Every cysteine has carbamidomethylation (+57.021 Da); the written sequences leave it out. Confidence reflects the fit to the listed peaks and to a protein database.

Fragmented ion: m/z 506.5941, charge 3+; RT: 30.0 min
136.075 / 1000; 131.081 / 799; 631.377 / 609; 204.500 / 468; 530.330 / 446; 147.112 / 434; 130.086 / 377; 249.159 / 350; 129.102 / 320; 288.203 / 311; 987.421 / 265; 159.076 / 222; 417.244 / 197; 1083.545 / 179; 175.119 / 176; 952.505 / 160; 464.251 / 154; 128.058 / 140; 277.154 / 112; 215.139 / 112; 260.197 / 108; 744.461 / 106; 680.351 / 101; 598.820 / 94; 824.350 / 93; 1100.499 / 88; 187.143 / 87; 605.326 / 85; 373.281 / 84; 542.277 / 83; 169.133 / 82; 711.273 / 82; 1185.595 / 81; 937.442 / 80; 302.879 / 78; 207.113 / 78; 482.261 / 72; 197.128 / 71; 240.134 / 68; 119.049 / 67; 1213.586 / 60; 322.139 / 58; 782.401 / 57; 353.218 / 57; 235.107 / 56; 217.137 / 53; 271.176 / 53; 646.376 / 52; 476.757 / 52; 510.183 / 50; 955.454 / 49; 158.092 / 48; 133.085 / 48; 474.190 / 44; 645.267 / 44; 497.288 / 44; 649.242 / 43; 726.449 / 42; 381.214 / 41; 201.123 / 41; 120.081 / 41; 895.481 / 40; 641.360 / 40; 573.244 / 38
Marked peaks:
147.112,y1+ +K
260.197,y2+ +L
373.281,y3+ +L
187.143,y3++
782.401,y7+
895.481,y8+ +L
952.505,y9+ +G
476.757,y9++
1083.545,y10+ +M
542.277,y10++
598.820,y11++ +L
680.351,y12++ +Y
159.076,b2+ +SA
322.139,b3+ +Y
937.442,b9+
129.102,y1-H2O+
130.086,y1-NH3+
131.081,a2+
207.113,internal AY-CO
235.107,internal AY
249.159,internal YL-CO
277.154,internal YL
136.075,Imm-Y
Call: SAYLMGLNSADLLK + a sodium ion in place of a proton (+21.982 Da) (site open)
Est. probability: 90%
Precursor neutral mass: 1516.760 Da

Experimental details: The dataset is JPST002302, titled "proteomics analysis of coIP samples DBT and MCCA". Species sampled: Mus musculus. Digest: trypsin. Tandem mass spectra were obtained on Q Exactive by means of HCD fragmentation.